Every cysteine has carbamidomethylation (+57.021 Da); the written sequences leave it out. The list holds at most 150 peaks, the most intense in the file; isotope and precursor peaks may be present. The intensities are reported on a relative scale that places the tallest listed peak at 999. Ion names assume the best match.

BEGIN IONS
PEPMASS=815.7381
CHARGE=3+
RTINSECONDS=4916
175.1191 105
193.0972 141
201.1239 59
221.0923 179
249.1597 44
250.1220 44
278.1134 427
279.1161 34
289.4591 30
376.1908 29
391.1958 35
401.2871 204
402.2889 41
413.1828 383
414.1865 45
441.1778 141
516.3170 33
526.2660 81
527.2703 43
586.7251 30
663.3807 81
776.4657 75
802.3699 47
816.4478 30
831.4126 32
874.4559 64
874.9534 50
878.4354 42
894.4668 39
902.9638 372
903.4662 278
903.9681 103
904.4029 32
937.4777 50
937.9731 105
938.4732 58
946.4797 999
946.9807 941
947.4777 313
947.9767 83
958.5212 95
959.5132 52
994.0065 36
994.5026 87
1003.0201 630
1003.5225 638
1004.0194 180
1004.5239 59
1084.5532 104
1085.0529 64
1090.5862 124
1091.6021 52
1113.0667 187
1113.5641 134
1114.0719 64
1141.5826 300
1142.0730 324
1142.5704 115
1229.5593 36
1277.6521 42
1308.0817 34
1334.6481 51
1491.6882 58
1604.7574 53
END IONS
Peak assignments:
mz,ion
175.12,y1 +R
401.29,y3 +LL
516.32,y4 +D
663.38,y5 +F
776.47,y6 +I
1090.59,y9 +ANE
1334.65,y11 +ED
874.46,y15++
902.96,y16++ +G
946.48,y17++ +S
1003.02,y18++ +I
1084.55,y19++ +Y
1113.07,y20++ +G
1141.58,y21++ +G
221.09,b2 +YG
278.11,b3 +G
441.18,b4 +Y
937.48,y17-H2O++
937.97,y17-NH3++
994.01,y18-H2O++
994.50,y18-NH3++
193.10,a2
250.12,a3
413.18,a4
201.12,int IS
391.20,int GGYI
279.12,b3 iso1
402.29,y3 iso1
414.19,a4 iso1
874.95,y15++ iso1
903.47,y16++ iso1
903.97,y16++ iso2
938.47,y17-NH3++ iso1
946.98,y17++ iso1
947.48,y17++ iso2
947.98,y17++ iso3
1003.52,y18++ iso1
1004.02,y18++ iso2
1004.52,y18++ iso3
1085.05,y19++ iso1
1113.56,y20++ iso1
1114.07,y20++ iso2
ID: YGGYISGSAVREDANEIFDLLR
Match confidence: very strong
Calculated mass: 2444.1972 Da
Precursor mass error: -1.9 ppm
Intensity explained: 86%
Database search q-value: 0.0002
Protein match: Nucleoside phosphorylase domain-containing protein (ASPBRDRAFT_656341, A0A1L9V2I8)
Order not shown by the fragments: S8-R11, E12-D13, A14-E16

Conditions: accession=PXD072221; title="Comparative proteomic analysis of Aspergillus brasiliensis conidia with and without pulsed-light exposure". Sample: Aspergillus brasiliensis CBS 101740. The sample: strain: CBS 101740; material: conidia; treatment: pulsed light; dose: 1.24 J/cm2. The digest was prepared with trypsin. The mass spectrometer was Q Exactive HF.